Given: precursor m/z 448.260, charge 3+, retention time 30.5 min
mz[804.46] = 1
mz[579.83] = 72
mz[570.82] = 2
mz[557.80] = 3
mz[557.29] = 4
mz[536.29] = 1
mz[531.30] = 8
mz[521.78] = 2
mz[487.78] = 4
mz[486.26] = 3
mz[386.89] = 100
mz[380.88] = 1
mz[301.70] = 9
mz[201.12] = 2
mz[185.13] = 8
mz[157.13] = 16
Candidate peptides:
#1 ALPSGLSDSKVLR - 0.90
Elemental formula: C58H103N17O19
Intensity explained: 94%
Backbone bonds with an ion: 5 of 12
What each peak is:
ion	m/z
y5^2	301.70
y7	804.46
y9^2	487.78
y10^2	531.30
y11^2	579.83
y11^3	386.89
b2	185.13
y11-18^2	570.82
a2	157.13
internal LS	201.12

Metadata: How were the ions fragmented? By HCD. These are synthetic peptides, not a digest.